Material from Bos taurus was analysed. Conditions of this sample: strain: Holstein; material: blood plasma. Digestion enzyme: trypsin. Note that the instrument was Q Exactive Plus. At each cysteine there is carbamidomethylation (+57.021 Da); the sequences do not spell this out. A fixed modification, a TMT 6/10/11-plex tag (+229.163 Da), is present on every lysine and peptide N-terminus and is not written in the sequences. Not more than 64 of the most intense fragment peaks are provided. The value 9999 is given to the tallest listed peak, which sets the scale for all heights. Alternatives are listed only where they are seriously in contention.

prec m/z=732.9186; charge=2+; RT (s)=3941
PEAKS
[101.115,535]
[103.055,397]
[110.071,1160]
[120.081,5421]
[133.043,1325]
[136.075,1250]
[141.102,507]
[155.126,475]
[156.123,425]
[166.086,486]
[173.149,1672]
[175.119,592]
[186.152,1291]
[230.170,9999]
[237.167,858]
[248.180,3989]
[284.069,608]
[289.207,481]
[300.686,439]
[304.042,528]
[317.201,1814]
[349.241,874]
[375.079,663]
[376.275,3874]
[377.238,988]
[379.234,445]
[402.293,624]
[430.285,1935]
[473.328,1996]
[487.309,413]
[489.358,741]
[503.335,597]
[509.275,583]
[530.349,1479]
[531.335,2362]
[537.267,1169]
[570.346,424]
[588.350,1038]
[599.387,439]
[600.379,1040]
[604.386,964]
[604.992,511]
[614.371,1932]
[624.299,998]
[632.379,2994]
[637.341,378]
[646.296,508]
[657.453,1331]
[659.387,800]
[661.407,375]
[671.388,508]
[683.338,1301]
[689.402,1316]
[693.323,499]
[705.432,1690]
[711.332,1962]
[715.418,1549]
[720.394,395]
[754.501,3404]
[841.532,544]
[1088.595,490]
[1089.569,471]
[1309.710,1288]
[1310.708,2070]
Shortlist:
* FCSSPPALK | almost certain, 99%
Chemical formula: C61[13C]8H111N13[15N]2O17S; Precursor error: +1.0 ppm; Intensity explained: 43%; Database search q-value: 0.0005; Neutral mass: 1463.823 Da
Annotated peaks: intact tag at 230.170, immonium F at 120.081, y1 at 376.275, y5 at 754.501, b4 at 711.332, y4 at 657.453, immonium C(cam) at 133.043, a4 at 683.338, b2 at 537.267, b3 at 624.299, b1 at 377.238, a1 at 349.241, y2 at 489.358, a2 at 509.275, y6 at 841.532, b4-H2O at 693.323, y8 at 1088.595, internal PPAL at 379.234